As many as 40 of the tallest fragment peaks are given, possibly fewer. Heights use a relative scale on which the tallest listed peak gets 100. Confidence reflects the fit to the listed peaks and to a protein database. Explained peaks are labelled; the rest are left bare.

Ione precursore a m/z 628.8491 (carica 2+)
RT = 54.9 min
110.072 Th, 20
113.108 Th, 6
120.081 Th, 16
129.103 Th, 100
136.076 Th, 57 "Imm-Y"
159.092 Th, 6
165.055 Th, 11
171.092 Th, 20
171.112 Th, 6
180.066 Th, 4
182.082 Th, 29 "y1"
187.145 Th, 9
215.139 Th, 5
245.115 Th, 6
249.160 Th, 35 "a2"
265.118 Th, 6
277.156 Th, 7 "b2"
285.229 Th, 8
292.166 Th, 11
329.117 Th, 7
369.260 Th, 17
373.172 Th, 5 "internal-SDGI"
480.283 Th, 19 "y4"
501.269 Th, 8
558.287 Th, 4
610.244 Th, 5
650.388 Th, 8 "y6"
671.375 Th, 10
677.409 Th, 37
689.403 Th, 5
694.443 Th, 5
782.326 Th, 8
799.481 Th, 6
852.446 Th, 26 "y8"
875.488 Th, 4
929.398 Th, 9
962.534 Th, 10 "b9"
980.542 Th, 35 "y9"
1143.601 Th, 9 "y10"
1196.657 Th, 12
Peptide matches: {"IYKSDGIKGLY": "almost certain"}
Formula: C59H93N13O17
Explained intensity: 39%
Bond coverage: 7 of 10
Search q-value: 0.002
Order not shown by the fragments: S4-D5, G6-I7, K8-G9

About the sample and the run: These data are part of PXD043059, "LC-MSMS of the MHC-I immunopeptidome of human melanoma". The sample is from Homo sapiens. The experiment did not involve protease digestion of the sample. Source instrument: orbitrap.